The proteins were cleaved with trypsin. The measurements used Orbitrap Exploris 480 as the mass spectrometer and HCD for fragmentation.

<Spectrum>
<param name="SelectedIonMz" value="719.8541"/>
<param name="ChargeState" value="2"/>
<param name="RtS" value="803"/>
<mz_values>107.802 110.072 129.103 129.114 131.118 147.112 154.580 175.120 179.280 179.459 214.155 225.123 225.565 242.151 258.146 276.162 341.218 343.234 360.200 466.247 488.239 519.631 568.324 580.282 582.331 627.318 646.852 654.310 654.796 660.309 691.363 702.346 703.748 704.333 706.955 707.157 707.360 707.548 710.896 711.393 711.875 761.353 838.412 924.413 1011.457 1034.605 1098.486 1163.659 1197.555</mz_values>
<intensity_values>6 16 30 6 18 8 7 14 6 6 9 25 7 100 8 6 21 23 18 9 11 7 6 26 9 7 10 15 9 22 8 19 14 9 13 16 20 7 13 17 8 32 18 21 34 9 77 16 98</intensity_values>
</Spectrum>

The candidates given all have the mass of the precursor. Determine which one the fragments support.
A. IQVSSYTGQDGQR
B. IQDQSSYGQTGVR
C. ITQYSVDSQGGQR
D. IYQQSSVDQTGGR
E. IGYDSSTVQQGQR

Answer: A
Compare the matched b and y ions: 10 for A, 3 for B, 2 for C, 1 for D and 2 for E.

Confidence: firm, 99%
Ion assignments: 129.114 immonium R, 175.120 y1, 214.155 a2, 225.123 b2-NH3, 242.151 b2, 341.218 b3, 360.200 y3, 654.310 y12-H2O++, 654.796 y12-NH3++, 660.309 y6, 761.353 y7, 924.413 y8, 1011.457 y9, 1098.486 y10, 1197.555 y11